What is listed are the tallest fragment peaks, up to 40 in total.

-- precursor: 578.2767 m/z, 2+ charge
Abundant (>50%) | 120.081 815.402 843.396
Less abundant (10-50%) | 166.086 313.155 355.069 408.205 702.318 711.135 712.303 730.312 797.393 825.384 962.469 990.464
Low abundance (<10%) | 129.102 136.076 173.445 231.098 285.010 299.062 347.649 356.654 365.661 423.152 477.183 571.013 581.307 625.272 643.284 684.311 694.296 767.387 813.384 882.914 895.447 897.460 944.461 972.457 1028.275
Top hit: EENRNSLFF (0.99)
Elemental formula: C51H74N14O17
Cleavages seen: 5 of 8
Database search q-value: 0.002
Protein match: Transmembrane protein 41A (TMEM41A, Q96HV5)
Residues: 147-155
Order not shown by the fragments: N3-N5
Assignments: 166.09 is y1, 313.16 is y2, 897.46 is y7, 643.28 is b5, 730.31 is b6, 365.66 is b6^2, 843.40 is b7, 990.46 is b8, 625.27 is b5-H2O, 712.30 is b6-H2O, 356.65 is b6-H2O^2, 825.38 is b7-H2O, 972.46 is b8-H2O, 231.10 is a2, 702.32 is a6, 815.40 is a7, 962.47 is a8, 120.08 is imm. F

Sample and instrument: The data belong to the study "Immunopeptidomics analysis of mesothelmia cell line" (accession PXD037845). Sample species: Homo sapiens. A protease was not used on the sample before the peptides were measured. Instrument: Orbitrap Fusion.